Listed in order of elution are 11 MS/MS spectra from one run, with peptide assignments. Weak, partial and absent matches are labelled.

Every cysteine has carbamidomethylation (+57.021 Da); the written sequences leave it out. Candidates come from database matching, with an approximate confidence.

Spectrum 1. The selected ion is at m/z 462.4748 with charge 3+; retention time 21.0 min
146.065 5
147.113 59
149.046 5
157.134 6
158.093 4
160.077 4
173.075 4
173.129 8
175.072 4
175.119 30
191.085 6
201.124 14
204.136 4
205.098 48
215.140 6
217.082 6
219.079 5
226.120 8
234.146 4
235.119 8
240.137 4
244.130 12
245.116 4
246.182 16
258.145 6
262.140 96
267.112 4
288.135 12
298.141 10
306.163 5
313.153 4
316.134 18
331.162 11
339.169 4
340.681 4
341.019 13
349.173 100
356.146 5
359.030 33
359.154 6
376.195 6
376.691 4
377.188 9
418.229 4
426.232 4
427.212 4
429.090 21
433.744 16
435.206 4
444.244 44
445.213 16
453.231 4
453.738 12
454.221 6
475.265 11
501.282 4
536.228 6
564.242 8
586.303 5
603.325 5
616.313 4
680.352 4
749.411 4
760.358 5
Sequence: unknown

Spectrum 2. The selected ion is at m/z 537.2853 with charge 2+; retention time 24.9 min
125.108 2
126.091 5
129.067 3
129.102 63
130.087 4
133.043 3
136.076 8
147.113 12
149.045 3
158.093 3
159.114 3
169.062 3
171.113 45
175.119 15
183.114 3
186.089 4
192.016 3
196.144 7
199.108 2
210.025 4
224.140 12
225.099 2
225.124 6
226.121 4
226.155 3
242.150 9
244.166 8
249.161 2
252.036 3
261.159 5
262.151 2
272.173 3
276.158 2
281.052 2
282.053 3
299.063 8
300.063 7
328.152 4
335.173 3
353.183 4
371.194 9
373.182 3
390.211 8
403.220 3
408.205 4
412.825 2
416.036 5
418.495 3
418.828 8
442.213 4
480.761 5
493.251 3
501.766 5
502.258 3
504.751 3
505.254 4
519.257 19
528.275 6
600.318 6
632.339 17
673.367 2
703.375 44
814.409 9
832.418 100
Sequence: VAAESPSREK (tentative)
Fragment assignments:
y1: 147.113
y2: 276.158
y6: 703.375
y7: 832.418
b2: 171.113
b3: 242.150
b4: 371.194
y1-H2O: 129.102
y1-NH3: 130.087
y4-NH3: 502.258
y7-H2O: 814.409
b3-H2O: 224.140
b4-H2O: 353.183
parent-H2O^2+: 528.275
int. SRE: 373.182

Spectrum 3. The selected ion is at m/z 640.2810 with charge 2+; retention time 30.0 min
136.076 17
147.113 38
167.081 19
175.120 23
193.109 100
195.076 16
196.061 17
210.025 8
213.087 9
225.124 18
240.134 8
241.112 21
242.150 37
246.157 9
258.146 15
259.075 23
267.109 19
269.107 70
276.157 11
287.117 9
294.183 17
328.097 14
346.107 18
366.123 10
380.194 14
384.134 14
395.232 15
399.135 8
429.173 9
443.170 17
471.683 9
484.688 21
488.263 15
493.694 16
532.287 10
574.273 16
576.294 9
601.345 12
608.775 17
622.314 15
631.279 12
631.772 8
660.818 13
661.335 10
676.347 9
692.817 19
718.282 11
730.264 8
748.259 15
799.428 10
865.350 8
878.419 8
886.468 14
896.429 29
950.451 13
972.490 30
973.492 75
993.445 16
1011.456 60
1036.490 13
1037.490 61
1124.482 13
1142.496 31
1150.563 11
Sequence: not identified

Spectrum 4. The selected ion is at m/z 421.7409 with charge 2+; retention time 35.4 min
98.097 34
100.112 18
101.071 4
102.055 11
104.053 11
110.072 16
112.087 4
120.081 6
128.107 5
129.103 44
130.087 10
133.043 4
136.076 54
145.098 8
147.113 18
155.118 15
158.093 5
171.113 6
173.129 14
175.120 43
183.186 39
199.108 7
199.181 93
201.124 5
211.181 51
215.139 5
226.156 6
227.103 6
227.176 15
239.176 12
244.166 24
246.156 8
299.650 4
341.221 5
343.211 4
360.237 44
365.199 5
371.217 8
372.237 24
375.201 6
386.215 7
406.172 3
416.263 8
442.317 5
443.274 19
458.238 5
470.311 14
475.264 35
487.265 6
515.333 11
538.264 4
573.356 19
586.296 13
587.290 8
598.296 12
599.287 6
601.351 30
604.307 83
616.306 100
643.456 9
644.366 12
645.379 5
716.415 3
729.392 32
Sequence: TPENIIR (tentative) / ITGLDPAR (speculative)
Fragment assignments (best match):
y1: 175.120
y4: 515.333
y6^2+: 371.217
b2: 199.108
y1-NH3: 158.093
a2: 171.113
immonium E: 102.055
immonium R-NH3: 112.087

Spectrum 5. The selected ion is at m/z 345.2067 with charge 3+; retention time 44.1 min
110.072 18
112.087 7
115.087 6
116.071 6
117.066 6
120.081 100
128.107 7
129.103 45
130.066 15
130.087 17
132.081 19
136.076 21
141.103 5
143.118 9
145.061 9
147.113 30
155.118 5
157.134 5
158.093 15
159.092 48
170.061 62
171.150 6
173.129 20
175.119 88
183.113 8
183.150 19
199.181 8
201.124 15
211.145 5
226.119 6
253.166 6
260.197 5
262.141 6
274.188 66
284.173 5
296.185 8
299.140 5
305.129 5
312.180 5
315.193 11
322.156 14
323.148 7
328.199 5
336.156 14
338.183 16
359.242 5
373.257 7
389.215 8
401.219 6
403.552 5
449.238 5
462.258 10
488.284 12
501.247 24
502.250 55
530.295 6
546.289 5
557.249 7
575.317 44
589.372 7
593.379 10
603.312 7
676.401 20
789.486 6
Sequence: FPLSGSAKVK (fair)
Fragment assignments:
y1: 147.113
y6: 589.372
y7: 676.401
y8: 789.486
y9^3+: 296.185
y1-H2O: 129.103
y1-NH3: 130.087
immonium F: 120.081

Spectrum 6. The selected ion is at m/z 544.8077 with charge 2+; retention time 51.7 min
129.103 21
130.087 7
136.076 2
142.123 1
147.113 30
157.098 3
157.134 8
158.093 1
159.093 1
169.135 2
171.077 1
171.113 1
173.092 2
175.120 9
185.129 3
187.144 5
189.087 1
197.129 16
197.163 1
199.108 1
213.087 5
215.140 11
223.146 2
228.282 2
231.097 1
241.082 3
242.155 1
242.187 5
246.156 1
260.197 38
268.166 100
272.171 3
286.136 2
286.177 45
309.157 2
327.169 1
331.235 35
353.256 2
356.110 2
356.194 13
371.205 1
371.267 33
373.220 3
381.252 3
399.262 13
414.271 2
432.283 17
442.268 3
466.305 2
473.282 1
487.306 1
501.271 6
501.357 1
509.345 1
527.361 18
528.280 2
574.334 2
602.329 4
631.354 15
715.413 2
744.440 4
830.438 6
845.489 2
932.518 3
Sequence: GVSTLGSGVGVR (good)
Fragment assignments:
y1: 175.120
y5: 487.306
y6: 574.334
y7: 631.354
y8: 744.440
y9: 845.489
y10: 932.518
b2: 157.098
y1-NH3: 158.093
b4-H2O: 327.169
a2: 129.103

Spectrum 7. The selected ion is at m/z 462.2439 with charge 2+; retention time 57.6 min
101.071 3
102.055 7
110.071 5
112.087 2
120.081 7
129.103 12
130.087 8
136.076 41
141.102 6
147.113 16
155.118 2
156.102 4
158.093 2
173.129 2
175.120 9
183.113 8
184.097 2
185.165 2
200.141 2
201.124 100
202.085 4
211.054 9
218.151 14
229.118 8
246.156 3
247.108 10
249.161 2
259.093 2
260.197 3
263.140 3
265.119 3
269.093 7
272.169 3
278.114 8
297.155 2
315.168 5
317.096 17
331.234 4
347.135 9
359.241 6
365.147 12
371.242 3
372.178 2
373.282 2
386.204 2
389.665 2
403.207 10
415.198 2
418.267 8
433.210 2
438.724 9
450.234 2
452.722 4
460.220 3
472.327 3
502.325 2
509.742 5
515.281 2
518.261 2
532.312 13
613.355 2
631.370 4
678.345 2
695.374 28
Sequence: DLYNSIAK (good)
Fragment assignments:
y1: 147.113
y2: 218.151
y3: 331.234
y4: 418.267
y5: 532.312
y6: 695.374
b2: 229.118
y1-H2O: 129.103
y1-NH3: 130.087
y2-H2O: 200.141
y5-NH3: 515.281
y6-NH3: 678.345
a2: 201.124
int. NS: 202.085
int. YN: 278.114
int. NSI-H2O: 297.155
int. NSI: 315.168
int. YNS-H2O: 347.135
int. YNS: 365.147
int. NSIA: 386.204
immonium Y: 136.076

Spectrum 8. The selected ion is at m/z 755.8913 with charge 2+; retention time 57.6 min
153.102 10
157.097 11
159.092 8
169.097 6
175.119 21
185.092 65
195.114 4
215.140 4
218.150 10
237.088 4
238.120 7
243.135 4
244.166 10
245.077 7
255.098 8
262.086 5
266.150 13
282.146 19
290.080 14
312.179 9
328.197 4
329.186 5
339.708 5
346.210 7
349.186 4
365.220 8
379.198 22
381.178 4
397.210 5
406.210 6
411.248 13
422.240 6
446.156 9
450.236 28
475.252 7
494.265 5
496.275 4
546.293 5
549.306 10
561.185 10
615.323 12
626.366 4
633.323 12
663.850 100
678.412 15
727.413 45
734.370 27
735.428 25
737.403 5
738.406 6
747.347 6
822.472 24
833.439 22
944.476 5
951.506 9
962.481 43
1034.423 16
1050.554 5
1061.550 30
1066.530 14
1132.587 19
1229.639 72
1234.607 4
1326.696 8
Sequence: QLHAVDLDSSNRR (tentative)
Fragment assignments:
y1: 175.119
y6: 734.370
y8: 962.481
y9: 1061.550
y10: 1132.587
b10: 1066.530
y8-H2O: 944.476

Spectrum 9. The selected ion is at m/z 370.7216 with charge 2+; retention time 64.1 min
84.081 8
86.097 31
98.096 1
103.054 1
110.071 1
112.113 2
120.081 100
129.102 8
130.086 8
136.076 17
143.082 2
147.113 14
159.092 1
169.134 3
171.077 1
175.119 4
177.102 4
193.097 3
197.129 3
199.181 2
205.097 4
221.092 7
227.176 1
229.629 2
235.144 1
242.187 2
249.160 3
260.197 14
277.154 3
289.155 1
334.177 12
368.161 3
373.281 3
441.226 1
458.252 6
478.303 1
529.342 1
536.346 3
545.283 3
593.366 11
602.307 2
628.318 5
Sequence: none found

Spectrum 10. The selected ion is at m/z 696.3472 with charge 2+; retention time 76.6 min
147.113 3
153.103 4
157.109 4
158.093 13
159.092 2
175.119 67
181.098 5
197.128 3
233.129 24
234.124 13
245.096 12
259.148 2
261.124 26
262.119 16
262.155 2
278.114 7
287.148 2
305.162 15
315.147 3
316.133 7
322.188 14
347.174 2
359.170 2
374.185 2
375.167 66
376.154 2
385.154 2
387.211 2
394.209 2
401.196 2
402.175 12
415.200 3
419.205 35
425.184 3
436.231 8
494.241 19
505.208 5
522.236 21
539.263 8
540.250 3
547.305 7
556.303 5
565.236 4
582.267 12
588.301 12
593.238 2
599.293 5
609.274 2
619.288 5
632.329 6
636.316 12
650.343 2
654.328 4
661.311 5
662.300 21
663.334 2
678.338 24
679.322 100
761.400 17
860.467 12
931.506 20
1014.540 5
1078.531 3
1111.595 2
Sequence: unknown

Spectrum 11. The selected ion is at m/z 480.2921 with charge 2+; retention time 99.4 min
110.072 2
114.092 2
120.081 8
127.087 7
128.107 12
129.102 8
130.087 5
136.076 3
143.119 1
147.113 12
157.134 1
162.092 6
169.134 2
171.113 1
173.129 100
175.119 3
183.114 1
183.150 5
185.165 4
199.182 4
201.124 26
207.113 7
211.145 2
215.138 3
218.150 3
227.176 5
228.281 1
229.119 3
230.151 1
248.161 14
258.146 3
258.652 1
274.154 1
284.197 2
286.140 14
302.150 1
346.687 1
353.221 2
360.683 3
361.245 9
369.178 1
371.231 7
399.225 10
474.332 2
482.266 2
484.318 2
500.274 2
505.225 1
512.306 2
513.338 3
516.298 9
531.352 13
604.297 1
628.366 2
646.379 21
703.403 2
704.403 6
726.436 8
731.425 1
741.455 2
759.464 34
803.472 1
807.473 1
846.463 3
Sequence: SLLDGLLTK (firm)
Fragment assignments:
y1: 147.113
y2: 248.161
y3: 361.245
y4: 474.332
y5: 531.352
y6: 646.379
y7: 759.464
b2: 201.124
y1-H2O: 129.102
y1-NH3: 130.087
y2-H2O: 230.151
y5-H2O: 513.338
y6-H2O: 628.366
y7-H2O: 741.455
y7-H2O^2+: 371.231
b2-H2O: 183.114
a2: 173.129
int. GL-CO: 143.119
int. GL: 171.113
int. LL-CO: 199.182
int. LT: 215.138
int. LL: 227.176
int. LD: 229.119
int. GLL: 284.197
int. LDG: 286.140
int. LLDG: 399.225

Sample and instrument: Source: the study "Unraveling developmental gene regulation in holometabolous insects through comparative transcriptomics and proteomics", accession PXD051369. Sample source (organism): Bombyx mori. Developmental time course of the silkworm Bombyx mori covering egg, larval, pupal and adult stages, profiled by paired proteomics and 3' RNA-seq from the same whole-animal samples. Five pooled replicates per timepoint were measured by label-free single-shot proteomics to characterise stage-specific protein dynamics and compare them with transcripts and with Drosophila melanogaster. The sample: material: whole animal; time: pupa, day 3 post-pupation; stage: pupa. The peptides come from proteins digested with trypsin. Peptides were fragmented with HCD and the spectra were recorded on Orbitrap Exploris 480.